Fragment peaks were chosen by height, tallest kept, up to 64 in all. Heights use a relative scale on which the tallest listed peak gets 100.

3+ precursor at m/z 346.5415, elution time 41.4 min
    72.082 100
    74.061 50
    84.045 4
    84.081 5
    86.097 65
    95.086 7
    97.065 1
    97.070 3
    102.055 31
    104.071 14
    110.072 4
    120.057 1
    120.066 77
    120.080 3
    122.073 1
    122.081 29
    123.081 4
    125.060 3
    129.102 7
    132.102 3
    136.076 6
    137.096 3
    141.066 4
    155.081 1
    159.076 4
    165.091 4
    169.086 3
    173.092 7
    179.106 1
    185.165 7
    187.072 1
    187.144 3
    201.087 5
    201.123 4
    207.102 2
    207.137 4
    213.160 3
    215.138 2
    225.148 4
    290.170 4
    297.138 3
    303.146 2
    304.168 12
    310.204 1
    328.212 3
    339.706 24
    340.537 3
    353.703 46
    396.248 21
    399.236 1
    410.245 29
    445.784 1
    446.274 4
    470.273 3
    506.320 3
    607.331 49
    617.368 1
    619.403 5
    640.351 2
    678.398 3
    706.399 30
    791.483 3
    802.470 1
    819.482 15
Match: AEIRHVLVT
Confidence in the match: 0.99
Modified residues: none
Formula: C46H80N14O13
Precursor mass error: -0.2 ppm
Share of listed intensity explained: 73%
Bonds covered: 6 of 8
Order not shown by the fragments: A1-E2, I3-R4
Identified fragments: 72.082 is imm(V); 74.061 is imm(T); 84.045 is imm(E-H2O); 86.097 is imm(L/I); 102.055 is y1-H2O+; 110.072 is imm(H); 120.066 is y1+; 173.092 is a2+; 185.165 is internal VL-CO; 201.087 is b2+; 201.123 is y2-H2O+; 213.160 is internal VL; 304.168 is b5++; 340.537 is precursor-H2O+++; 353.703 is b6++; 399.236 is internal EIR; 410.245 is b7++; 470.273 is b4+; 506.320 is internal IRHV; 607.331 is b5+; 706.399 is b6+; 791.483 is a7+; 819.482 is b7+

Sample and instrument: The sample derives from Homo sapiens. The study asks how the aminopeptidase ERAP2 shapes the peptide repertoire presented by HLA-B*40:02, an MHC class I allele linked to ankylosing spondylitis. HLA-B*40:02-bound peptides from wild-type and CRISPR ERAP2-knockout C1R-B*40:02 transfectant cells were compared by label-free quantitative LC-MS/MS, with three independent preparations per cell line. No protease step here; the peptides were measured undigested. Fragmentation by HCD; spectra measured on Q Exactive.